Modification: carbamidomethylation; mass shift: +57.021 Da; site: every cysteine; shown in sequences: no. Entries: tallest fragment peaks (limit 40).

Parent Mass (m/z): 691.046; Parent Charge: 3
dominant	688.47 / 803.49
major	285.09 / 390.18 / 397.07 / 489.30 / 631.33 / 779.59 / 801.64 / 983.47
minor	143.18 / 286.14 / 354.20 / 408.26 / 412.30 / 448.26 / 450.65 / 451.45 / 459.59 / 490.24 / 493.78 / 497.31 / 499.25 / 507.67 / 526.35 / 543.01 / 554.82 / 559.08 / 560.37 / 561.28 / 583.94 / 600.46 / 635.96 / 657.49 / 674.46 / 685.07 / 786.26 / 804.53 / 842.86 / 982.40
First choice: [+43.0058]-FKELIEPLADALGAAVGASR
Certainty: 85%
Modified residues: carbamylation on the N-terminus
Matched intensity: 53%
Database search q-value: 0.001
Neutral mass: 2070.116 Da
Order taken from the database: F1-E3, P7-L8, G17-R20
What each peak is:
688.47 → y8
803.49 → b6
801.64 → y9
631.33 → y7
489.30 → y5
390.18 → y4
507.67 → b8^2
560.37 → y6
448.26 → b3
674.46 → b5
635.96 → b11^2
490.24 → y5 isotope
600.46 → b10^2
543.01 → b9^2
685.07 → parent-H2O^3
804.53 → b6 isotope
657.49 → b5-NH3

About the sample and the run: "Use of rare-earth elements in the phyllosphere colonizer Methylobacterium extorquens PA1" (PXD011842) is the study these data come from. Organism(s): Methylorubrum extorquens PA1. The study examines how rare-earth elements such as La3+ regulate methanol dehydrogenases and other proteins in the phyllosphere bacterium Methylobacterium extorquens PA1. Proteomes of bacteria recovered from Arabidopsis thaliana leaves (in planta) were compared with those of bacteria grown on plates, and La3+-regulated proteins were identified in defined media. Experimental condition: strain: PA1; material: bacterial cells. Enzymatic digestion was performed using trypsin. Fragmentation: HCD; instrument: Orbitrap Fusion. Low-resolution MS/MS; allow 0.5 m/z on fragment masses.